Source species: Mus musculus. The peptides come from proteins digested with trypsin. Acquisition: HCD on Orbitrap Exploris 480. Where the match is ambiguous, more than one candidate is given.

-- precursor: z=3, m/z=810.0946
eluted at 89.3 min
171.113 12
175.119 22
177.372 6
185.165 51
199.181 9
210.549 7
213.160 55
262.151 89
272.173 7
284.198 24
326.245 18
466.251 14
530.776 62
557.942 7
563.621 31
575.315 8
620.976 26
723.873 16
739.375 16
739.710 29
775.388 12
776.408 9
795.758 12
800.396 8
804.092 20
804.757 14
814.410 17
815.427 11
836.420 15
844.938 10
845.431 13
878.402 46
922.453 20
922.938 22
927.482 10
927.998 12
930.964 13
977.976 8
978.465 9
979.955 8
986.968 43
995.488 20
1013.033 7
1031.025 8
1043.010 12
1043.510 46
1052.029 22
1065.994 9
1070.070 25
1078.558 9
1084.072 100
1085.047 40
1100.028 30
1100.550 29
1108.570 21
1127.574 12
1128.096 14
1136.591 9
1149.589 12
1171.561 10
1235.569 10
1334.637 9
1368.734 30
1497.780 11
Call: LVIIEGDLERTEERAELAESR
Assignment confidence: 0.99
Chemical formula: C102H174N30O38 | Theoretical neutral mass: 2427.2605 Da | Precursor error: +0.6 ppm | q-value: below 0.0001 | Measured neutral mass: 2427.262 Da | Order not fixed by the main ion series: L1-V2, G6-D7, L8-E9, R10-E12, A15-E16, L17-E19
Fragment ions:
- y1, 175.119
- a2, 185.165
- b2, 213.160
- y2, 262.151
- b3, 326.245
- y8²⁺, 466.251
- y9²⁺, 530.776
- y5, 575.315
- y12²⁺, 723.873
- y19³⁺, 739.375
- y19³⁺+i, 739.710
- y7, 775.388
- precursor-H2O³⁺, 804.092
- y14-NH3²⁺, 836.420
- y14²⁺, 844.938
- y16-NH3²⁺, 922.453
- b16²⁺, 927.482
- y16²⁺, 930.964
- y17-NH3²⁺, 986.968
- y17²⁺, 995.488
- y18-H2O²⁺, 1043.010
- y9-NH3, 1043.510
- y18²⁺, 1052.029
- b19²⁺, 1084.072
- y19-NH3²⁺, 1100.028
- y19²⁺, 1108.570
- b20²⁺, 1127.574
- y20-NH3²⁺, 1149.589
- y10-H2O, 1171.561
- b12, 1368.734
- b13, 1497.780